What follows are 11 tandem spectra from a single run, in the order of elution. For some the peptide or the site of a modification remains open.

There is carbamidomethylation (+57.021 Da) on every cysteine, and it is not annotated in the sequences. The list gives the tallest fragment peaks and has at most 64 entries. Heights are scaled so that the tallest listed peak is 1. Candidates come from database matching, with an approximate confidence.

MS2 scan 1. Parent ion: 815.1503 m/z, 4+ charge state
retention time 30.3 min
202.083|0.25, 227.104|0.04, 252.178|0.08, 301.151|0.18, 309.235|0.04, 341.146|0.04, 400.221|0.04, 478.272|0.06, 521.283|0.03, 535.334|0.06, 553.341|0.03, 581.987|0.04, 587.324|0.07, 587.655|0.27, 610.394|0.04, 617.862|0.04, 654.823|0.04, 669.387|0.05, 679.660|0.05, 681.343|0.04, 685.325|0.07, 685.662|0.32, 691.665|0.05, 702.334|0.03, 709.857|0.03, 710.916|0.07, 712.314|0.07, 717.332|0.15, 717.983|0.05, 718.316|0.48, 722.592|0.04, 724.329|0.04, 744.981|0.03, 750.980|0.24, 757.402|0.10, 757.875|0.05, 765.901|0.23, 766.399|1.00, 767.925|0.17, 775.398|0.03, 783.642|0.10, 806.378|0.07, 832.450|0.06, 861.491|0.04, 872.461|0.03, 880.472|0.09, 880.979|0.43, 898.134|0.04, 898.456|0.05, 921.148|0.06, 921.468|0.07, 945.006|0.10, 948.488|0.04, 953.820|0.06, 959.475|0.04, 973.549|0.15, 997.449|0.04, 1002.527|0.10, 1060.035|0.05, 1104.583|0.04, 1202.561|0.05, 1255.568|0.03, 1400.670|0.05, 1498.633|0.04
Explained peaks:
* 202.08 = b2
* 252.18 = y2
* 301.15 = b3
* 341.15 = int. PEN
* 400.22 = b4
* 478.27 = y4
* 553.34 = y9++
* 587.66 = y15+++
* 610.39 = y5
* 617.86 = y10++
* 710.92 = y12++
* 767.93 = y13++
* 832.45 = y14++
* 872.46 = y15-NH3++
* 880.98 = y15++
* 945.01 = y17++
* 973.55 = y8
* 1255.57 = b11
Ranking:
1) SNVVS[+79.9663]PTK[+4.0251]NEDNGAPENSVEK[+4.0251]PHEK[+4.0251]PEAR[+6.0201], probability 85%
2) SNVVSPT[+79.9663]K[+4.0251]NEDNGAPENSVEK[+4.0251]PHEK[+4.0251]PEAR[+6.0201], probability 5%
Positional isomers that this scan does not fully resolve.
Protein match: La-related protein 4 (LARP4, Q71RC2)

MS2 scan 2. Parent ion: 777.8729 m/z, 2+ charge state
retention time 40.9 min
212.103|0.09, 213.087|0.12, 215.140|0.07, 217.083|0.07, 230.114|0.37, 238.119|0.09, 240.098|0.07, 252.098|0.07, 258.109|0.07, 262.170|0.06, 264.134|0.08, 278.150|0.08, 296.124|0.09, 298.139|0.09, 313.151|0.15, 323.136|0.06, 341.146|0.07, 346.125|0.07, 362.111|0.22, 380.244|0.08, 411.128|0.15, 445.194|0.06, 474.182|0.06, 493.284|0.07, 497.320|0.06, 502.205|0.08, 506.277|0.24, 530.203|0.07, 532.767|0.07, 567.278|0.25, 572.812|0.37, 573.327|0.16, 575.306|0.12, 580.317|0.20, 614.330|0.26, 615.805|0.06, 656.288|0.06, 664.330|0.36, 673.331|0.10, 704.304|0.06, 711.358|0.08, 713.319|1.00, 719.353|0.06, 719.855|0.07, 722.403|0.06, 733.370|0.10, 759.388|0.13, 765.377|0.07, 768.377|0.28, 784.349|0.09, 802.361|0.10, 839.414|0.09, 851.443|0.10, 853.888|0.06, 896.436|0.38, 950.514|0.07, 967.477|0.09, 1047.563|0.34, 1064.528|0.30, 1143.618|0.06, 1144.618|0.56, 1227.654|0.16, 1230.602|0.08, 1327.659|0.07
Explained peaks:
* 212.10 = b2-H2O
* 213.09 = b2-NH3
* 230.11 = b2
* 262.17 = y2-NH3
* 313.15 = b3-H3PO4
* 380.24 = y3
* 411.13 = b3
* 572.81 = y10++
* 614.33 = y11-H3PO4++
* 704.30 = b6
* 722.40 = y6
* 851.44 = y7
* 950.51 = y8
* 1047.56 = y9
* 1144.62 = y10
* 1227.65 = y11-H3PO4
Ranking:
1) TQT[+79.9663]PPVEENVTQK[+4.0251], probability 99%
Protein match: tRNA N(3)-cytidine methyltransferase METTL2B (METTL2B, Q6P1Q9)

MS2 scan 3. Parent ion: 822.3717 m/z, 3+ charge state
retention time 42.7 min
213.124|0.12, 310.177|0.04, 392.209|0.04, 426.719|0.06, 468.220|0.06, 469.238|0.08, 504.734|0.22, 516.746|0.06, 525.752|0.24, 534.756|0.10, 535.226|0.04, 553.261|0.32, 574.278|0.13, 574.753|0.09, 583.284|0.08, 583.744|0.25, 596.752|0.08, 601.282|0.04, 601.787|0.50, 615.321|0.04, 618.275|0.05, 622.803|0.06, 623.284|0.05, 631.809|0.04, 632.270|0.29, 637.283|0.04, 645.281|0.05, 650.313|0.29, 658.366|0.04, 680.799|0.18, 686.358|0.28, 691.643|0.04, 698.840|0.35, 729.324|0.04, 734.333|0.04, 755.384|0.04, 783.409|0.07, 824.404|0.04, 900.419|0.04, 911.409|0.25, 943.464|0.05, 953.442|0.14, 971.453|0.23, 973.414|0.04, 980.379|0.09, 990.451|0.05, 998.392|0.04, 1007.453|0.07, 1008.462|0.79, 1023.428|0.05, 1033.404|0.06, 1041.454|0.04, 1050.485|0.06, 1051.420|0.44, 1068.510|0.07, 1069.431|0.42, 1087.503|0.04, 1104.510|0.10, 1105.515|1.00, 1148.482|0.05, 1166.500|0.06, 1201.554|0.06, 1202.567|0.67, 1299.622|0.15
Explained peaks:
* 469.24 = y4
* 504.73 = y9++
* 534.76 = b10-H3PO4++
* 553.26 = y10++
* 583.28 = b11-H3PO4++
* 583.74 = b10++
* 601.79 = y11++
* 615.32 = int. PPR[+6.0201]EE
* 631.81 = b12-H3PO4++
* 632.27 = b11++
* 637.28 = int. PPPTED
* 650.31 = y12++
* 680.80 = b12++
* 686.36 = int. PPR[+6.0201]EEA
* 698.84 = y13++
* 729.32 = b13++
* 900.42 = b8-H3PO4
* 911.41 = y8
* 971.45 = b9-H3PO4
* 980.38 = b8-H2O
* 990.45 = y9-H2O
* 998.39 = b8
* 1008.46 = y9
* 1051.42 = b9-H2O
* 1068.51 = b10-H3PO4
* 1069.43 = b9
* 1087.50 = y10-H2O
* 1105.52 = y10
* 1148.48 = b10-H2O
* 1202.57 = y11
* 1299.62 = y12
Ranking:
1) ESS[+79.9663]PPR[+6.0201]EEAPPPPPPTEDSCAK[+4.0251], probability 65%
2) ES[+79.9663]SPPR[+6.0201]EEAPPPPPPTEDSCAK[+4.0251], probability 25%
Positional isomers that this scan does not fully resolve.
Protein match: DNA-binding protein SATB2 (SATB2, Q9UPW6)

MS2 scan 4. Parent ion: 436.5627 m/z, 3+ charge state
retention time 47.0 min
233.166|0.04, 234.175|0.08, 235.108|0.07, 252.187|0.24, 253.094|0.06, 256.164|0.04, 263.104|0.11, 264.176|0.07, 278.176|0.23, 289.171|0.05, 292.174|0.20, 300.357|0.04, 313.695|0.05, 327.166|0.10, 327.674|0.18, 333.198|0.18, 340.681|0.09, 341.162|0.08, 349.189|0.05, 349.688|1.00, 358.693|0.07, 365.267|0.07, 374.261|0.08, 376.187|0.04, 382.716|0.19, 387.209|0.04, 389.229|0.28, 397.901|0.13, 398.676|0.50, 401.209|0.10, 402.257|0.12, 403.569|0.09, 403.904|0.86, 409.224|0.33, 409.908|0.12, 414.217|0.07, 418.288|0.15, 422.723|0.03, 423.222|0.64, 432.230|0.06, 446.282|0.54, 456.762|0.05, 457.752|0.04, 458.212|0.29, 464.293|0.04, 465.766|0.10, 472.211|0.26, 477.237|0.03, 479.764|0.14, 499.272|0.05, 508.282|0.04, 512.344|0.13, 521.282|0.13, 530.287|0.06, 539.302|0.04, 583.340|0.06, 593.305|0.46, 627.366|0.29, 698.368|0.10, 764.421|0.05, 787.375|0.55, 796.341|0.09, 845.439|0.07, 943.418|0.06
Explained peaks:
* 234.18 = y2-H2O
* 235.11 = int. DF-CO
* 252.19 = y2
* 253.09 = int. HD
* 263.10 = int. DF
* 264.18 = b2
* 292.17 = b5-H3PO4++
* 333.20 = b3-H3PO4
* 341.16 = b5++
* 349.69 = b6-H3PO4++
* 365.27 = y3
* 376.19 = int. DFL
* 382.72 = y6++
* 398.68 = b6++
* 403.90 = p-H3PO4+++
* 423.22 = b7-H3PO4++
* 446.28 = b4-H3PO4
* 472.21 = b7++
* 477.24 = int. DFLT
* 479.76 = b8-H3PO4++
* 512.34 = y4
* 530.29 = b9-H3PO4++
* 583.34 = b5-H3PO4
* 627.37 = y5
* 698.37 = b6-H3PO4
* 764.42 = y6
* 796.34 = b6
* 845.44 = b7-H3PO4
* 943.42 = b7
Ranking:
1) R[+6.0201]TS[+79.9663]IHDFLTK[+4.0251], probability 95%
Protein match: Girdin (CCDC88A, Q3V6T2)

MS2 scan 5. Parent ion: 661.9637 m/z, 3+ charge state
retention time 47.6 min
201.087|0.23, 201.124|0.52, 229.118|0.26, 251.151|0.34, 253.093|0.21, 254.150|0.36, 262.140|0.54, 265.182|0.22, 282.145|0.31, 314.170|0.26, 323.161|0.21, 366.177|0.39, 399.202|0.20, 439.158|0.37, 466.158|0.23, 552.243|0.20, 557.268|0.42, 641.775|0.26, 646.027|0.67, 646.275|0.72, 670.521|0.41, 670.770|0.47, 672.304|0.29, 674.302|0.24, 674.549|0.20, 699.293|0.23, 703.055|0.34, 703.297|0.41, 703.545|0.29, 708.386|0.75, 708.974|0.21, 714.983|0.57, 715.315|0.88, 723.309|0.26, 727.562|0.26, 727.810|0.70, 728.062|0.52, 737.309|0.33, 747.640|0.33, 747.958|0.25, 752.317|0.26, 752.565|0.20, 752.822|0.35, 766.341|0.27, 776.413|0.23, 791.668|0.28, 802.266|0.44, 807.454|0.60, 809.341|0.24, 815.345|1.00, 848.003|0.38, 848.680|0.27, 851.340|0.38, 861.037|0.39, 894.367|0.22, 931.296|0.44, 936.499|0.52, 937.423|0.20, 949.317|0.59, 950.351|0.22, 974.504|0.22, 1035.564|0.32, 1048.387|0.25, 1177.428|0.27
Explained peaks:
* 265.18 = y2
* 323.16 = b2
* 466.16 = b7-H2O++
* 708.39 = y6
* 802.27 = b6-H2O
* 807.45 = y7
* 851.34 = b7-H3PO4
* 931.30 = b7-H2O
* 936.50 = y8
* 949.32 = b7
* 1035.56 = y9
* 1048.39 = b8
* 1177.43 = b9
Ranking:
1) R[+6.0201]CS[+79.9663]DNTEVEVSNLENK[+4.0251], probability 85%
2) R[+6.0201]CSDNT[+79.9663]EVEVSNLENK[+4.0251], probability 5%
Positional isomers that this scan does not fully resolve.
Protein match: Anillin (ANLN, Q9NQW6)

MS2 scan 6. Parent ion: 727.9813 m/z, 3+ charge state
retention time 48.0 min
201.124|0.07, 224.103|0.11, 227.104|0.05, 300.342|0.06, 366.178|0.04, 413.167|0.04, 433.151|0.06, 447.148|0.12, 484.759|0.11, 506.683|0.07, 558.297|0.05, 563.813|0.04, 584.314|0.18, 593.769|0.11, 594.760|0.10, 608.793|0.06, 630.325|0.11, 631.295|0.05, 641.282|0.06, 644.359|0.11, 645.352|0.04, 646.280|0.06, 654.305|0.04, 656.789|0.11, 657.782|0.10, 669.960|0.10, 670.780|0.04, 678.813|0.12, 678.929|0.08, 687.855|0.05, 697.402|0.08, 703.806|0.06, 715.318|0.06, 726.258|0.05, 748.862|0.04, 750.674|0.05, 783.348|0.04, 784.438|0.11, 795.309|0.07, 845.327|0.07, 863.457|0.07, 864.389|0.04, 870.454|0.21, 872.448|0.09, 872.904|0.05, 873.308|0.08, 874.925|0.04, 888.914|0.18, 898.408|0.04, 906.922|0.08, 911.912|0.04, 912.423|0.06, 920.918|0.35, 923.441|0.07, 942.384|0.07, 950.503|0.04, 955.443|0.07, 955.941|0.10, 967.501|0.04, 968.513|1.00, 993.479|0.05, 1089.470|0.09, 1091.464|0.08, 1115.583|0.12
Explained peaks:
* 484.76 = y9++
* 558.30 = y10++
* 584.31 = y5
* 669.96 = y17+++
* 697.40 = y6
* 748.86 = y13-NH3++
* 784.44 = y7
* 906.92 = y16-H3PO4++
* 942.38 = b17-NH3++
* 950.50 = y9-H2O
* 955.44 = y17-H3PO4++
* 955.94 = y17-H3PO4++ isotope
* 968.51 = y9
* 1115.58 = y10
Ranking:
1) SSPS[+79.9663]TENM[+15.9949]HFPSSISSQTR[+6.0201], probability 45%
2) SSPST[+79.9663]ENM[+15.9949]HFPSSISSQTR[+6.0201], probability 30%
3) SS[+79.9663]PSTENM[+15.9949]HFPSSISSQTR[+6.0201], probability 5%
4) anything else, probability 20%
Positional isomers that this scan does not fully resolve.
Protein match: C-myc promoter-binding protein (DENND4A, Q7Z401)

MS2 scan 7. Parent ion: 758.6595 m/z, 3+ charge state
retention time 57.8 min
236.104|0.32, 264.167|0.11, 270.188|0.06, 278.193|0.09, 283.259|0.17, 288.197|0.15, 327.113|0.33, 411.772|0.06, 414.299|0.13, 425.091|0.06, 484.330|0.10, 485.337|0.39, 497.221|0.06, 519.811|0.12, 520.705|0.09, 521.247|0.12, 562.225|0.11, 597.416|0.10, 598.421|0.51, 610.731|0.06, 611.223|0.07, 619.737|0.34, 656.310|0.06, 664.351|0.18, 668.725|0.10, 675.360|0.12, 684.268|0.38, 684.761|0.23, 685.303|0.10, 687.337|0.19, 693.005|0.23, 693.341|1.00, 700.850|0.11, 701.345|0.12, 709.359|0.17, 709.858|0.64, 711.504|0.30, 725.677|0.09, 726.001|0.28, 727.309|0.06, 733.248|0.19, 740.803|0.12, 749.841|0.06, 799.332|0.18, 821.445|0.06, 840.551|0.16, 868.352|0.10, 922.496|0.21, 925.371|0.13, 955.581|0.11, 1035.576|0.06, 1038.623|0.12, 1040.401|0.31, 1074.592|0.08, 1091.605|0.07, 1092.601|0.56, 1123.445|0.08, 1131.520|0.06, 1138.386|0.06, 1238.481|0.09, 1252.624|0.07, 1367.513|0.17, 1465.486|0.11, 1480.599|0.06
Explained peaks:
* 283.26 = y2
* 411.77 = y7-H2O++
* 414.30 = y3
* 485.34 = y4
* 519.81 = y9-H3PO4++
* 520.71 = b9-H3PO4++
* 521.25 = b4
* 598.42 = y5
* 668.73 = b11-H3PO4++
* 711.50 = y6
* 726.00 = p-H3PO4+++
* 733.25 = b12-H3PO4++
* 799.33 = b6
* 840.55 = y7
* 868.35 = b7-H3PO4
* 925.37 = b8-H3PO4
* 955.58 = y8
* 1038.62 = y9-H3PO4
* 1040.40 = b9-H3PO4
* 1138.39 = b9
* 1465.49 = b12-H3PO4
Ranking:
1) NDR[+6.0201]EYDS[+79.9663]GDT[+79.9663]DEIIAMK[+4.0251]K[+4.0251], probability 99%
Protein match: Nucleolar protein 8 (NOL8, Q76FK4)

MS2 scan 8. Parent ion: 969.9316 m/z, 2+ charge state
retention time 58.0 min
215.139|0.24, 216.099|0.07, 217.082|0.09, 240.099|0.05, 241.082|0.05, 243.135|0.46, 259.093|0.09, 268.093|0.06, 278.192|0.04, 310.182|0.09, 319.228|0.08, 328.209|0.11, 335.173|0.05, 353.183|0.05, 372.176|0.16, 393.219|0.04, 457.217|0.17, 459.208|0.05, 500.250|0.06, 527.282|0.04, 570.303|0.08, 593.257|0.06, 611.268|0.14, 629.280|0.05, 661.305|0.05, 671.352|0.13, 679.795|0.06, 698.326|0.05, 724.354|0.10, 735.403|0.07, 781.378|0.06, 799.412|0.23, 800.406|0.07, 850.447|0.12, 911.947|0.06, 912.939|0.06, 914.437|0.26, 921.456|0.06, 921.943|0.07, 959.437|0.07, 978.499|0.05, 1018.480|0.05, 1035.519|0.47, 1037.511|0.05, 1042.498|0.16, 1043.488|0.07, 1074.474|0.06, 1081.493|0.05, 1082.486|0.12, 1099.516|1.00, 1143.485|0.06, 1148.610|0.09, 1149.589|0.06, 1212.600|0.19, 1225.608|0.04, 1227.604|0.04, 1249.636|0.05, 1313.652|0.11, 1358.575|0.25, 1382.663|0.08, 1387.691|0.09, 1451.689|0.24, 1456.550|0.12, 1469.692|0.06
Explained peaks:
* 215.14 = a2
* 217.08 = int. ES
* 241.08 = int. EE-H2O
* 243.14 = b2
* 259.09 = int. EE
* 310.18 = y2
* 372.18 = b3
* 393.22 = y3-CH4SO
* 457.22 = y3
* 459.21 = b4
* 570.30 = y4
* 629.28 = b6-H3PO4
* 671.35 = y5
* 799.41 = y6
* 914.44 = y7
* 978.50 = y8-CH4SO
* 1035.52 = y9-CH4SO
* 1042.50 = y8
* 1081.49 = y9-H2O
* 1082.49 = y9-NH3
* 1099.52 = y9
* 1148.61 = y10-CH4SO
* 1212.60 = y10
* 1313.65 = y11
* 1382.66 = y12-H3PO4
* 1469.69 = y13-H3PO4
Ranking:
1) LEESS[+79.9663]TIGQDQTLM[+15.9949]ER[+6.0201], probability 95%
Protein match: SRSF protein kinase 1 (SRPK1, Q96SB4)

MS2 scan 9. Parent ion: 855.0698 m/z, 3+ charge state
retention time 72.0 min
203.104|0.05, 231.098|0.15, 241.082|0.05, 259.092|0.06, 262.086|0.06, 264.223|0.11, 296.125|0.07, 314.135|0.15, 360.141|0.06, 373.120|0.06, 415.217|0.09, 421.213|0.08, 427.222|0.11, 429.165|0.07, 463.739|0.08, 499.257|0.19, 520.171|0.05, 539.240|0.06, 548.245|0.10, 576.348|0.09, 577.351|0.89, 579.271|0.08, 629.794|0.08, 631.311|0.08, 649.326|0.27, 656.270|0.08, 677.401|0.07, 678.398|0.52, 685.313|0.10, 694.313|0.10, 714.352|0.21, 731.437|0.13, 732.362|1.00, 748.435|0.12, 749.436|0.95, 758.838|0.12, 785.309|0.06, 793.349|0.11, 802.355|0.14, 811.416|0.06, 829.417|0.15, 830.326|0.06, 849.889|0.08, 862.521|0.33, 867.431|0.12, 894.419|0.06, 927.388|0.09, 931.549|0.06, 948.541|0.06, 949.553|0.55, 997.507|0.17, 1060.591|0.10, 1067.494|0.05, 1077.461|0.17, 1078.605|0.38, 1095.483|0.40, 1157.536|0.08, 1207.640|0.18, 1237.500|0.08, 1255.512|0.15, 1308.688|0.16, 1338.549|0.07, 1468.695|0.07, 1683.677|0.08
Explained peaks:
* 231.10 = a2
* 241.08 = b2-H2O
* 259.09 = b2
* 262.09 = int. CT
* 264.22 = y2
* 296.13 = int. PSE-H2O
* 314.14 = int. PSE
* 360.14 = int. TEE
* 415.22 = b7-H3PO4++
* 421.21 = b3
* 427.22 = int. PSEI
* 463.74 = b8-H3PO4++
* 499.26 = b9-H3PO4++
* 520.17 = int. CTEE
* 539.24 = b9-H2O++
* 548.25 = b9++
* 577.35 = y5
* 579.27 = b10-H3PO4++
* 629.79 = b11-H3PO4++
* 631.31 = b5-H2O
* 649.33 = b5
* 656.27 = int. PPACTE
* 678.40 = y6
* 694.31 = b12-H3PO4++
* 732.36 = b6-H3PO4
* 749.44 = y7
* 758.84 = b13-H3PO4++
* 802.36 = b14-H3PO4++
* 829.42 = b7-H3PO4
* 862.52 = y8
* 867.43 = y16++
* 894.42 = b16-H3PO4++
* 927.39 = b7
* 931.55 = y9-H2O
* 949.55 = y9
* 997.51 = b9-H3PO4
* 1060.59 = y10-H2O
* 1067.49 = a9
* 1077.46 = b9-H2O
* 1078.61 = y10
* 1095.48 = b9
* 1157.54 = b10-H3PO4
* 1207.64 = y11
* 1237.50 = b10-H2O
* 1255.51 = b10
* 1308.69 = y12
* 1338.55 = b11-H2O
* 1683.68 = b14-H2O
Ranking:
1) EER[+6.0201]IDT[+79.9663]PPACTEESIATPSEIK[+4.0251], probability 99%
Protein match: Pre-mRNA cleavage complex 2 protein Pcf11 (PCF11, O94913)

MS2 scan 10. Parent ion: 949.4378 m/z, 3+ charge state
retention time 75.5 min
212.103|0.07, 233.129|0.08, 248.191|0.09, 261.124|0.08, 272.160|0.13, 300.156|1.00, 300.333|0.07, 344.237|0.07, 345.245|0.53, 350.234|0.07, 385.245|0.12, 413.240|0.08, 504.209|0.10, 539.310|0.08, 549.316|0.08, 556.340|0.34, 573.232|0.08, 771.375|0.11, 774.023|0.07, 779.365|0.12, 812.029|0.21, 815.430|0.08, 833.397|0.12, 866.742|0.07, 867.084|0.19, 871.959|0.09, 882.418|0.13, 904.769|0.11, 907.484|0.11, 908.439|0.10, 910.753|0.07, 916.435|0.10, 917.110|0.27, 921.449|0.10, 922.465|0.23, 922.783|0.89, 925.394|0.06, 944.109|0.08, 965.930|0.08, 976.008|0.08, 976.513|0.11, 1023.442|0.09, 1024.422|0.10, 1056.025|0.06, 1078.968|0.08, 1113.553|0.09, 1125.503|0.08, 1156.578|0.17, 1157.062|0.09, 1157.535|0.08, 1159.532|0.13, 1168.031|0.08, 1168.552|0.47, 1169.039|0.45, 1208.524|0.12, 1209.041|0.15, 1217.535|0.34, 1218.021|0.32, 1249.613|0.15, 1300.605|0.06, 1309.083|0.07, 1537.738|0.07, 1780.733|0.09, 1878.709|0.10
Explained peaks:
* 248.19 = y2
* 272.16 = a3
* 300.16 = b3
* 345.25 = y3
* 385.25 = a4
* 413.24 = b4
* 504.21 = int. PYQD
* 539.31 = y5-NH3
* 556.34 = y5
* 916.44 = b8
* 965.93 = y19++
* 1023.44 = y20++
* 1024.42 = b19++
* 1078.97 = y21-NH3++
* 1168.55 = y23-H3PO4++
* 1208.52 = y23-H2O++
* 1217.54 = y23++
Ranking:
1) ADLIPYQDS[+79.9663]PEGPDHSSASSGVPNPPK[+4.0251], probability 65%
2) ADLIPYQDSPEGPDHSS[+79.9663]ASSGVPNPPK[+4.0251], probability 10%
3) ADLIPYQDSPEGPDHSSAS[+79.9663]SGVPNPPK[+4.0251], probability 5%
4) anything else, probability 20%
Positional isomers that this scan does not fully resolve.

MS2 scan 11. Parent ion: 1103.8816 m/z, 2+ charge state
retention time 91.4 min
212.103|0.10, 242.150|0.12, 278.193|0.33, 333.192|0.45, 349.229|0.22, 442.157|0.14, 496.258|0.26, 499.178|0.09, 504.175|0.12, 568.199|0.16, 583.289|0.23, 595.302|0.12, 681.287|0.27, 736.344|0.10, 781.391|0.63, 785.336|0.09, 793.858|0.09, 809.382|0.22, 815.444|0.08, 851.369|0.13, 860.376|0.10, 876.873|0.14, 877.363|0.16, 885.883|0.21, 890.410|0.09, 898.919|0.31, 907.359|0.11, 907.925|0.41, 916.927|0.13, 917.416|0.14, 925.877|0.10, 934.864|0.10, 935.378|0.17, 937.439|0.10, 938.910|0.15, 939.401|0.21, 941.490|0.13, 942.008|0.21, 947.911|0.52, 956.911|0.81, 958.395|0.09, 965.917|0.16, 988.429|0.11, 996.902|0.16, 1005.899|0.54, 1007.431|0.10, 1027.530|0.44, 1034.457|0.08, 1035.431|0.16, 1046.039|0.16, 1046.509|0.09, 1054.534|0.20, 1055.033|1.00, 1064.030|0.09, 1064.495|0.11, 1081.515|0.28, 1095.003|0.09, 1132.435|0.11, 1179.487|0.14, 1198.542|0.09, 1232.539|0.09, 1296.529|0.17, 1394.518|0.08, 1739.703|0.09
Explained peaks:
* 212.10 = b3-H3PO4
* 333.19 = y2
* 442.16 = b5-H3PO4
* 496.26 = y3
* 499.18 = b6-H3PO4
* 583.29 = y4
* 781.39 = y6
* 907.36 = b9-H3PO4
* 937.44 = y8-H3PO4
* 1035.43 = y8
* 1232.54 = y10-H3PO4
Ranking:
1) AAS[+79.9663]DDGS[+79.9663]LKS[+79.9663]SS[+79.9663]PTSYWK, probability 65%
2) AAS[+79.9663]DDGS[+79.9663]LKS[+79.9663]S[+79.9663]SPTSYWK, probability 25%
Positional isomers that this scan does not fully resolve.
Protein match: Unconventional myosin-XVIIIa (MYO18A, Q92614)

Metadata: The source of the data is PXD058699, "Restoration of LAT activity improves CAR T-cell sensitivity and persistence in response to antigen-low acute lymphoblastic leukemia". The sample derives from Homo sapiens. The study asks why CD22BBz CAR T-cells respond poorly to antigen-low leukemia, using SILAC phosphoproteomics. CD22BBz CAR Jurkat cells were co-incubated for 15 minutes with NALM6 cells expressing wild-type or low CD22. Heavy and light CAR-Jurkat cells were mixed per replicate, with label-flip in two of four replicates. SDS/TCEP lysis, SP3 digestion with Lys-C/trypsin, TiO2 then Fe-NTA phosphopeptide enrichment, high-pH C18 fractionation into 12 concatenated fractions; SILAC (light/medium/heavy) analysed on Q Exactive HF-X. Sample details: strain: Jurkat (CD22BBz CAR clone) co-incubated with NALM6; material: cells; time: 15 min co-incubation; extract: phosphopeptides (TiO2 and Fe-NTA enrichment); fraction: high pH fraction 6. Protein digestion was performed with trypsin. Fragmentation: HCD; instrument: Q Exactive HF-X.